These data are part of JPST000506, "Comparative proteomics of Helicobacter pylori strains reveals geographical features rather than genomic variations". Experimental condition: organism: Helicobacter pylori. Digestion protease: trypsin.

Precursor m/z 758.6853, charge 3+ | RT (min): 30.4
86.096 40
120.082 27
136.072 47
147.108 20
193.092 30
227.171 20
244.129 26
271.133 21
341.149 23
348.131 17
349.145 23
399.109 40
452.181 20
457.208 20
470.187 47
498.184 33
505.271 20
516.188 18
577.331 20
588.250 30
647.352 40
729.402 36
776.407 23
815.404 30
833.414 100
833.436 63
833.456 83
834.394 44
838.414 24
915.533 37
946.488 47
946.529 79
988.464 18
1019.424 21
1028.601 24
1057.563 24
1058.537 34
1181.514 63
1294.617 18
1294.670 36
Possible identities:
  EDDGVFMSVGYQIGEAAQMVK	90%
PTMs: none
Elemental formula: C98H152N24O34S2
Calculated monoisotopic mass: 2273.0344 Da
Backbone bonds with an ion: 7 of 20
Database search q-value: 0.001
Observed mass: 2273.034 Da
Order taken from the database: E1-V5, F6-V9, G10-Q12, Q18-K21
Peak assignments:
y4+	505.271
y6+ +AA	647.352
y7+ +E	776.407
y8+ +G	833.414
y9+ +I	946.488
y12+ +GYQ	1294.670
b5+	516.188
y8-H2O+	815.404
b4-H2O+	399.109
b5-H2O+	498.184
b10-H2O+	1019.424
internal SVG	244.129
L/I immonium	86.096
F immonium	120.082